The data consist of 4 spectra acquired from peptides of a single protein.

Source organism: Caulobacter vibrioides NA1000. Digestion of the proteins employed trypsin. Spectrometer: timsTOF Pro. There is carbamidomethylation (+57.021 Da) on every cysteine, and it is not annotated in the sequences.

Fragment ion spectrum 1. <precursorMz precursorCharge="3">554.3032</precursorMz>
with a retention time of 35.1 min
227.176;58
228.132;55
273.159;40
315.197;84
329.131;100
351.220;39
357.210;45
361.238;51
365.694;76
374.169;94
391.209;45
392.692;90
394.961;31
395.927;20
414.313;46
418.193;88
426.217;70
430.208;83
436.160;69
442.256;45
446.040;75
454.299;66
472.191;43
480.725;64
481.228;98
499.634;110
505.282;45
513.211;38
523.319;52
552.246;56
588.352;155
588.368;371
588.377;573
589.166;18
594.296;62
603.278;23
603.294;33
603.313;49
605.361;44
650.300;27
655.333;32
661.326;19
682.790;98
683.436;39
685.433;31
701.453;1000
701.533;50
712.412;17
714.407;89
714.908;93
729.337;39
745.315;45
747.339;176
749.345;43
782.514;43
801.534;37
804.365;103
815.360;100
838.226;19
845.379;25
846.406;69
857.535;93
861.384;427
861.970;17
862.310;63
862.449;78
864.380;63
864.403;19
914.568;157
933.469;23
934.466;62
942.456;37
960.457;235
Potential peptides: {"AYRPDGSGGVINLITK": "high, 99%"}
What each peak is: 227.176: internal LI, 228.132: internal IN, 361.238: y3, 374.169: b7^2, 391.209: b3, 454.299: internal INLI, 480.725: b10^2, 588.368: y5, 594.296: b12^2, 603.294: b5, 683.436: y6-18, 701.453: y6, 729.337: b7-18, 747.339: b7, 782.514: y7-18, 804.365: b8, 857.535: y8, 861.384: b9, 914.568: y9, 942.456: b10-18, 960.457: b10

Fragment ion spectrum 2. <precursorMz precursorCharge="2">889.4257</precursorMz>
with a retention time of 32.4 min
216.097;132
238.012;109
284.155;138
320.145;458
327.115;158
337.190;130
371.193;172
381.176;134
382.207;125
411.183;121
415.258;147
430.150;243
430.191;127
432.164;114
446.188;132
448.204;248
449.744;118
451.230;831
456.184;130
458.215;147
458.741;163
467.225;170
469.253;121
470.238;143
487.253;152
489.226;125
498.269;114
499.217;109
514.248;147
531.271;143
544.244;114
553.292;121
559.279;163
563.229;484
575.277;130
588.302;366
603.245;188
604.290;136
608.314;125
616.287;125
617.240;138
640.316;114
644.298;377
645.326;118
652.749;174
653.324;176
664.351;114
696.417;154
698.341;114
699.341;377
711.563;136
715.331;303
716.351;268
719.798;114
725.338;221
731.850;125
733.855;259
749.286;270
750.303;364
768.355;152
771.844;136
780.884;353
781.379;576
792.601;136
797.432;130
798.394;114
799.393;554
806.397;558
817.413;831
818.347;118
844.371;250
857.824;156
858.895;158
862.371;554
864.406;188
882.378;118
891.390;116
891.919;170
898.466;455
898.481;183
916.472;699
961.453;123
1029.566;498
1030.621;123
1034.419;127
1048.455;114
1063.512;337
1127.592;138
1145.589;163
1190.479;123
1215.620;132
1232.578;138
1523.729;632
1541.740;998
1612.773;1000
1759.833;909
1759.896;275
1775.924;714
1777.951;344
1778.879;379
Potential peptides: {"QSLSATGATVLDADQTAE": "high, 99%"}
What each peak is: 216.097: b2, 320.145: y3, 430.191: y4-18, 448.204: y4, 487.253: b5, 563.229: y5, 588.302: b6, 617.240: y6-17, 645.326: b7, 698.341: b8-18, 699.341: b8-17, 716.351: b8, 749.286: y7, 799.393: b9-18, 817.413: b9, 844.371: y8-18, 862.371: y8, 898.466: b10-18, 916.472: b10, 961.453: y9, 1029.566: b11, 1215.620: b13, 1541.740: b16-18, 1612.773: b17-18

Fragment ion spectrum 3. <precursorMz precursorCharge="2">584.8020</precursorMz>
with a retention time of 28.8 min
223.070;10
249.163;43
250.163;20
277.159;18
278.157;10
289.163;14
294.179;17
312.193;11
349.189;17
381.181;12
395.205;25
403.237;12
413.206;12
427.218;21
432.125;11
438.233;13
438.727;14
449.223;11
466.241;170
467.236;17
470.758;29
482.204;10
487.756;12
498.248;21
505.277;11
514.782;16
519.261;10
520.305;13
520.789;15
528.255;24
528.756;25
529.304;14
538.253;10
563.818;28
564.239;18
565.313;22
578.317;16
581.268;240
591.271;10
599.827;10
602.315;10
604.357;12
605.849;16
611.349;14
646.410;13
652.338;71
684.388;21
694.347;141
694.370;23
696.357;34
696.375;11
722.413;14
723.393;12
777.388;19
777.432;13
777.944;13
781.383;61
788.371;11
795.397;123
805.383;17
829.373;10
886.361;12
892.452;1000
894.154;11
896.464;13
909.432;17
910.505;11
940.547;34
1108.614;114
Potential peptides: {"LYPTLN[Deamidated]AGYR": "high, 99%"}
What each peak is: 249.163: a2, 277.159: b2, 294.179: internal PTL-18, 312.193: internal PTL, 395.205: y3, 427.218: internal PTLN[Deamidated], 449.223: y4-17, 466.241: y4, 519.261: y9-18^2, 528.255: y9^2, 528.756: y9^2 13C, 564.239: y5-17, 581.268: y5, 694.347: y6, 777.388: y7-18, 795.397: y7, 892.452: y8

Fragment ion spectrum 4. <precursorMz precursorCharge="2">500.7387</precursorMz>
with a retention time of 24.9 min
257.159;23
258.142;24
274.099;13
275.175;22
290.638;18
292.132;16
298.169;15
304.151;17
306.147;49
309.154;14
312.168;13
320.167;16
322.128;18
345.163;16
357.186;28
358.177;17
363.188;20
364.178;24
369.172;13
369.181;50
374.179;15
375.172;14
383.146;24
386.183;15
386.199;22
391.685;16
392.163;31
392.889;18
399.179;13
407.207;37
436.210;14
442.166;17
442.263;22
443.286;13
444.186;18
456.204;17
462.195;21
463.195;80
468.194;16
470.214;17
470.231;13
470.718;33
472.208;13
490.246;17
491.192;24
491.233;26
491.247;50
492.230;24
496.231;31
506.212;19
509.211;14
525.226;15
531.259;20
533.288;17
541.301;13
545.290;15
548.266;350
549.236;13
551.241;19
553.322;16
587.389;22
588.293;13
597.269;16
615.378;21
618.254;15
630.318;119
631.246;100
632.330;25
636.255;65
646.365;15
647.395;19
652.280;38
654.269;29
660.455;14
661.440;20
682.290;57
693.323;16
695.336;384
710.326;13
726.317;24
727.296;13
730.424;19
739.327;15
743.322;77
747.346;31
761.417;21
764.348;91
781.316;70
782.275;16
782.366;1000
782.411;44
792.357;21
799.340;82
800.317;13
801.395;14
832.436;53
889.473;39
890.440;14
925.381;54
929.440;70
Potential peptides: {"AFSFGSEQK": "high, 99%"}
What each peak is: 258.142: y2-17, 275.175: y2, 292.132: internal SFG, 306.147: b3, 386.199: y3-18, 391.685: y7^2, 491.247: y4, 492.230: precursor-17^2, 548.266: y5, 597.269: b6, 695.336: y6, 726.317: b7, 764.348: y7-18, 782.366: y7, 929.440: y8

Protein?
TonB-dependent receptor (CCNA_00858, A0A0H3C6P3).

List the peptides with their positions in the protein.
AYRPDGSGGVINLITK (152-167), QSLSATGATVLDADQTAE (223-240), AFSFGSEQK (357-365), LYPTLNAGYR (470-479).

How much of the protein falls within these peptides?
53 of 737 residues covered (7%).